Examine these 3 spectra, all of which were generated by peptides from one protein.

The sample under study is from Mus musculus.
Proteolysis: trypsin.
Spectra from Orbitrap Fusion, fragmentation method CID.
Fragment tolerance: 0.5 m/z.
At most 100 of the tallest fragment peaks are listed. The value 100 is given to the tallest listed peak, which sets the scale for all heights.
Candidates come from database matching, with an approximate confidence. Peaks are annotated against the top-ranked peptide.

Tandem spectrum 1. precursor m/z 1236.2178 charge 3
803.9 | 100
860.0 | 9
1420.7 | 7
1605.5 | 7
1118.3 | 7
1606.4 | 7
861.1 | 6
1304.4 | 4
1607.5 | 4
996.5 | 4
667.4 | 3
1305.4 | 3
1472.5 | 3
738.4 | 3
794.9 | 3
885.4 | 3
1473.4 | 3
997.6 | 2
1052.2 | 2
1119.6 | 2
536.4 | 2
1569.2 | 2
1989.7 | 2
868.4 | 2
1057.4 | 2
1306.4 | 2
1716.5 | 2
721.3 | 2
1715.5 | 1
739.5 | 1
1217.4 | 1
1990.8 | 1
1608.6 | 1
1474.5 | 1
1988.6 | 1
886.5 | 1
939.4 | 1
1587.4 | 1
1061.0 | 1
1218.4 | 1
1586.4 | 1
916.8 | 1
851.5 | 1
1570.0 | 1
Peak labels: {"536.4": "y2", "667.4": "y3", "738.4": "y4", "885.4": "y5", "1304.4": "y9", "1605.5": "y12", "860.0": "y13^2+", "996.5": "y15^2+", "1118.3": "y17^2+", "1472.5": "b13", "1119.6": "b20-18^2+", "886.5": "y5 iso1", "1305.4": "y9 iso1", "1473.4": "b13 iso1", "1606.4": "y12 iso1"}
Matches:
1. ELITNPAESC[Carbamidomethyl]EDINEC[Carbamidomethyl]LLPGFSC[Carbamidomethyl]GDFAMC[Carbamidomethyl]K[TMT6plex] (99%)

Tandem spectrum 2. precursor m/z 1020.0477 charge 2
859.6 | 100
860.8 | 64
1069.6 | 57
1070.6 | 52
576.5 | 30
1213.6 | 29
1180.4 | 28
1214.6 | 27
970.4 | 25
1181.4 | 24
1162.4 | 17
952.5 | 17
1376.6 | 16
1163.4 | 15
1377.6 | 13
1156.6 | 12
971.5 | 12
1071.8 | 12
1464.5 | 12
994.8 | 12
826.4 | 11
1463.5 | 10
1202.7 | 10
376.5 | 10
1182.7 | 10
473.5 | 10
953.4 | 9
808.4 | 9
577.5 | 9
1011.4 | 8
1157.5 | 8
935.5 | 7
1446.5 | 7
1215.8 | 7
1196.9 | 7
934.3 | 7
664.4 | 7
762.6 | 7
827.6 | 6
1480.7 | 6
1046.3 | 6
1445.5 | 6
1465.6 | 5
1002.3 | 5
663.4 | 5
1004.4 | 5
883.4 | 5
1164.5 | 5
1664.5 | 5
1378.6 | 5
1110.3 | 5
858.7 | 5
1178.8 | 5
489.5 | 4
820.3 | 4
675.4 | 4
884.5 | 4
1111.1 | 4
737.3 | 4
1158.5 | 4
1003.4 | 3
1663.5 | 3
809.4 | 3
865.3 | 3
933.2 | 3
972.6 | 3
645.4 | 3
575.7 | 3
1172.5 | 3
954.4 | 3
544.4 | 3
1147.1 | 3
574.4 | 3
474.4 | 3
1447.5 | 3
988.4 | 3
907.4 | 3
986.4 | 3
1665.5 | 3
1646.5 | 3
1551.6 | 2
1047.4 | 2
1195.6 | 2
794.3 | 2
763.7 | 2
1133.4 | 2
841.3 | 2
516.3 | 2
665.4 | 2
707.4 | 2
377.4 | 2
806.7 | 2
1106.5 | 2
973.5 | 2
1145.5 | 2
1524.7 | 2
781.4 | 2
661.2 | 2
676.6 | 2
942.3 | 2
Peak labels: {"376.5": "y1", "576.5": "y3", "675.4": "y4", "859.6": "y6", "1069.6": "y8", "1156.6": "y9", "1213.6": "y10", "1376.6": "y11", "516.3": "b5", "663.4": "b6", "826.4": "b7", "883.4": "b8", "970.4": "b9", "1180.4": "b11", "1463.5": "b14", "1195.6": "y10-18", "808.4": "b7-18", "865.3": "b8-18", "952.5": "b9-18", "1162.4": "b11-18", "1445.5": "b14-18", "377.4": "y1 iso1", "577.5": "y3 iso1", "676.6": "y4 iso1", "809.4": "b7-18 iso1", "827.6": "b7 iso1", "860.8": "y6 iso1", "953.4": "b9-18 iso1", "971.5": "b9 iso1", "1157.5": "y9 iso1", "1163.4": "b11-18 iso1", "1181.4": "b11 iso1", "1214.6": "y10 iso1", "1377.6": "y11 iso1", "1464.5": "b14 iso1"}
Matches:
1. ASLEDFYGSPIPSVSLK[TMT6plex] (99%)

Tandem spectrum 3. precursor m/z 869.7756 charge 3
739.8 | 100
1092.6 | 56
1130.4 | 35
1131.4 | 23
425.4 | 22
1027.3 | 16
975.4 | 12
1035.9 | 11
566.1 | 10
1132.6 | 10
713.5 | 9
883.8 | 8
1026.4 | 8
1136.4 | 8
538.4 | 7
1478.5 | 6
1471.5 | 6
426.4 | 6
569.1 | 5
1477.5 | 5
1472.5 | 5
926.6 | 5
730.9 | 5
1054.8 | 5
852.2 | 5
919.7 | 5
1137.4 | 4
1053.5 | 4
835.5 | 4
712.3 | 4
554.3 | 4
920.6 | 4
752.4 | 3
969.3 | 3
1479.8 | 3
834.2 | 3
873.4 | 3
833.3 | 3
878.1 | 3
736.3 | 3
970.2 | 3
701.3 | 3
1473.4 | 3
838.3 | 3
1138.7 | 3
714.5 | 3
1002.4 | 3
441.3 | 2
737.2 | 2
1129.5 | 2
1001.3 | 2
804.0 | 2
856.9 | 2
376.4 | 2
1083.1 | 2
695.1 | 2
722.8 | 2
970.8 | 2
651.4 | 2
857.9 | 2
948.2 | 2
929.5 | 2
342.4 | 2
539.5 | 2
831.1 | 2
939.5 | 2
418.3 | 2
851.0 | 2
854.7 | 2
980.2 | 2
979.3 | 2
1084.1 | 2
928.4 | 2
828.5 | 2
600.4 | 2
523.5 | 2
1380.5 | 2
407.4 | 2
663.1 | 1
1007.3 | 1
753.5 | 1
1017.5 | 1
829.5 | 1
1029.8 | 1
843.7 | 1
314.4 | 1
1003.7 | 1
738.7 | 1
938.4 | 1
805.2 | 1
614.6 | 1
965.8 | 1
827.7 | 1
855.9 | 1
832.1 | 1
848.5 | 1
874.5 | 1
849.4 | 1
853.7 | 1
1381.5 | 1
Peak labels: {"425.4": "y4", "752.4": "y7", "1136.4": "y10", "1477.5": "y13", "739.8": "y13^2+", "804.0": "y14^2+", "1054.8": "y18^2+", "713.5": "b5", "873.4": "b6", "1001.3": "b7", "1130.4": "b8", "566.1": "b8^2+", "1471.5": "b11", "736.3": "b11^2+", "835.5": "b13^2+", "1035.9": "b16^2+", "1026.4": "b16-18^2+", "1083.1": "b17-18^2+", "426.4": "y4 iso1", "714.5": "b5 iso1", "753.5": "y7 iso1", "874.5": "b6 iso1", "1131.4": "b8 iso1", "1137.4": "y10 iso1", "1472.5": "b11 iso1"}
Matches:
1. [TMT6plex]-GPDTIC[Carbamidomethyl]QEPPFPTWTLLPTAH (99%)

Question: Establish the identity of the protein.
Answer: Adhesion G protein-coupled receptor E5 (Adgre5, Q9Z0M6).

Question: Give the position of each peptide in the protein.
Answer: ELITNPAESCEDINECLLPGFSCGDFAMCK (58-87), GPDTICQEPPFPTWTLLPTAH (255-275), ASLEDFYGSPIPSVSLK (424-440).

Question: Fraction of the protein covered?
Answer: Together they cover 68 out of 818 residues (8%).